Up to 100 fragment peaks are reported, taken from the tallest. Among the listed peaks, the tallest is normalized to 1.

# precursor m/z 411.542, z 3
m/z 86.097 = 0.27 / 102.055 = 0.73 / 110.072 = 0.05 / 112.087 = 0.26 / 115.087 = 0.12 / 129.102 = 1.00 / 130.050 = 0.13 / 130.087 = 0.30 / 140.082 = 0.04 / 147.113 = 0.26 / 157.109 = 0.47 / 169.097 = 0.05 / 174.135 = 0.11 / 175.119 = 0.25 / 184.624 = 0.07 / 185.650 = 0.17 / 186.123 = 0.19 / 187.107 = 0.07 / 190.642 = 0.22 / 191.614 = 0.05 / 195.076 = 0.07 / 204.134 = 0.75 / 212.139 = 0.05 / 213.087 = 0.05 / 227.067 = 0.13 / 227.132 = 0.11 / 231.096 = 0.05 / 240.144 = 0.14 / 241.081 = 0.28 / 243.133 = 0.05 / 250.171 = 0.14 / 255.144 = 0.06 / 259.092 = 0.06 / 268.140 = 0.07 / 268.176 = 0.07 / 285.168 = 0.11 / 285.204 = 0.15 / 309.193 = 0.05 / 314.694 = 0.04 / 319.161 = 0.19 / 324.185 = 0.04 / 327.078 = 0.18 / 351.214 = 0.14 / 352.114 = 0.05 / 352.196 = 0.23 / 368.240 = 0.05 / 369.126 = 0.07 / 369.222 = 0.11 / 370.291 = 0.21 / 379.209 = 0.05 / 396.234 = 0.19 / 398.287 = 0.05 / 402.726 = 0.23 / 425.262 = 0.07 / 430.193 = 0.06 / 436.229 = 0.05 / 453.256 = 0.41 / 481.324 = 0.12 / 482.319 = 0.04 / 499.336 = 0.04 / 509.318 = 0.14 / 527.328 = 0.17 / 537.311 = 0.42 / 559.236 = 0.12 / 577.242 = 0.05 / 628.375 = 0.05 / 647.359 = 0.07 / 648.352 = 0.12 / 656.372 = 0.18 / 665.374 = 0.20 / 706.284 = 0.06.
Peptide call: RKLEEEEDGK
Reliability: near certain, 99%
Chemical formula: C50H85N15O21; Calculated mass: 1231.6044 Da; Bond coverage: 7 of 9; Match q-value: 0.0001; Protein match: DNA topoisomerase 1 (TOP1, P11387); Precursor neutral mass: 1231.604 Da; Residues the ladder does not order: R1-K2
Explained peaks: 86.097 immonium L/I; 102.055 immonium E; 112.087 immonium R-NH3; 129.102 y1-H2O; 130.087 y1-NH3; 147.113 y1; 186.123 y2-H2O; 187.107 y2-NH3; 190.642 b3-H2O(2+); 204.134 y2; 268.176 b2-NH3; 285.204 b2; 319.161 y3; 370.291 a3; 398.287 b3; 430.193 y4-H2O; 499.336 a4; 509.318 b4-H2O; 527.328 b4; 559.236 y5-H2O; 577.242 y5; 628.375 a5; 656.372 b5; 706.284 y6

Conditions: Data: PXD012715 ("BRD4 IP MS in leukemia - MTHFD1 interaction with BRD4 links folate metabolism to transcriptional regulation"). The sample was sourced from Homo sapiens. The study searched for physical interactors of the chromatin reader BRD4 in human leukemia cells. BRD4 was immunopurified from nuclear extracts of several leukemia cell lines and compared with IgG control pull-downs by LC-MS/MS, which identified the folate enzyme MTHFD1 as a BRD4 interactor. The proteins were cleaved with trypsin. Instrument = Q Exactive; fragmentation = HCD.